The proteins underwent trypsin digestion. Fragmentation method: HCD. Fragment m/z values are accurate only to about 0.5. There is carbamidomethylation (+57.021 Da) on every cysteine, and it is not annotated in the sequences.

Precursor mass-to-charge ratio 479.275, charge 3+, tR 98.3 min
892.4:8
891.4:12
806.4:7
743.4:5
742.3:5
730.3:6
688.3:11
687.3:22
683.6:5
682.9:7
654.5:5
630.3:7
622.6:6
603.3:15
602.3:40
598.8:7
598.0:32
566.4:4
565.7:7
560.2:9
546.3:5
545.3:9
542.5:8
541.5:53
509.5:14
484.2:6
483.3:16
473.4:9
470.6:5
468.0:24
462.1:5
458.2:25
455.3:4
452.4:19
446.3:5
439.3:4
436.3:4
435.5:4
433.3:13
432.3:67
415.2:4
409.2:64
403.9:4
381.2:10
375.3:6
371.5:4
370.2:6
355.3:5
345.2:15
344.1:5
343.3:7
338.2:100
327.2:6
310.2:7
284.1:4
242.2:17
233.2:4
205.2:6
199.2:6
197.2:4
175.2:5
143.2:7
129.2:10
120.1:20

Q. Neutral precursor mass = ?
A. Take the m/z, subtract 1.00728, multiply what remains by 3, and you get 1434.803 Da.

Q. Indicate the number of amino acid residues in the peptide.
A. 14 residues in total.

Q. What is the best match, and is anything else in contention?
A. KAGLLFGM[Oxidation]GLSGIR
Match confidence: 99%

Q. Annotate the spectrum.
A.
b(3)^2+	129.2
y(1)	175.2
b(5)^2+	242.2
y(3)-H2O	327.2
y(3)	345.2
b(4)	370.2
y(7)^2+	375.3
y(8)^2+	403.9
b(8)-H2O^2+ or b(8)-NH3^2+	409.2
y(4)-NH3	415.2
y(4)	432.3
y(4) isotope	433.3
b(9)^2+	446.3
a(5)	455.3
precursor-H2O^3+	473.4
b(5)	483.3
b(5) isotope	484.2
y(5)	545.3
y(6)	602.3
y(6) isotope	603.3
b(6)	630.3
y(13)^2+	654.5
b(7)	687.3
b(7) isotope	688.3
y(8)	806.4
b(9)	891.4
b(9) isotope	892.4

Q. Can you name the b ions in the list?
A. b3, b4, b5, b6, b7 and b9.

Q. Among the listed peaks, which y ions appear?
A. y1, y3, y4, y5, y6, y7, y8 and y13.